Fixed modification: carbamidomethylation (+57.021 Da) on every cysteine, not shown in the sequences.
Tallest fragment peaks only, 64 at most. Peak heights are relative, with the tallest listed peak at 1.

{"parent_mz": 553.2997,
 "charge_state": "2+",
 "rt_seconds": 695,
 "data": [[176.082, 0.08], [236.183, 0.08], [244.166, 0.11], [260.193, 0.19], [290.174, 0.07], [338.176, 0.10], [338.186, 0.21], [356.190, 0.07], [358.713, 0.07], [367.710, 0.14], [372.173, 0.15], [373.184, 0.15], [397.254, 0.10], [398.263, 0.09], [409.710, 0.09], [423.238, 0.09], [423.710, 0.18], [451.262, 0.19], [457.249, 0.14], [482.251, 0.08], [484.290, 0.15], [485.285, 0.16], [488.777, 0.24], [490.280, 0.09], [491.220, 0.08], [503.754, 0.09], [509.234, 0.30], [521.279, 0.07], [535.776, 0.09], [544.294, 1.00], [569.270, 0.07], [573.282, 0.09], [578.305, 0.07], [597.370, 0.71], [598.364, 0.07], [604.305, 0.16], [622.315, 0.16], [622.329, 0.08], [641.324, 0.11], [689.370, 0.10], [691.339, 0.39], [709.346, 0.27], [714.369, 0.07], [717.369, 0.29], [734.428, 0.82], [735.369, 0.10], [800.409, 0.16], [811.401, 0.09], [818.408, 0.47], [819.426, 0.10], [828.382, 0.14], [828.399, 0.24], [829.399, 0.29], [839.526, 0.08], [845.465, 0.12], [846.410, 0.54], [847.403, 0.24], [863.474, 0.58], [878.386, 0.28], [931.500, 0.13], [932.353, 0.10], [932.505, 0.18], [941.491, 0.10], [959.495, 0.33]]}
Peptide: ELEHLSHIK - very strong
Chemical formula: C49H80N14O15
Calculated mass: 1104.5928 Da
Intensity explained: 63%
Bond coverage: 8 of 8
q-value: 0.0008
Organism: Homo sapiens
Ion assignments: y2 260.193, y6-H2O++ 358.713, b3 372.173, y3 397.254, y7-H2O++ 423.238, b7++ 423.710, internal-LSHI 451.262, y4 484.290, y8++ 488.777, b4-H2O 491.220, b4 509.234, p-H2O++ 544.294, y5 597.370, b5-H2O 604.305, b5 622.315, b6-H2O 691.339, b6 709.346, y6 734.428, a7 818.408, b7-H2O 828.399, y7-H2O 845.465, b7 846.410, y7 863.474, a8 931.500, b8-H2O 941.491, b8 959.495

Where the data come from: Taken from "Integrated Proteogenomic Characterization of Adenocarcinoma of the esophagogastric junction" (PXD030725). The analysed material came from Homo sapiens. Recorded for this sample: material: esophagogastric junction tissue. The protease here was trypsin. The data come from autoflex.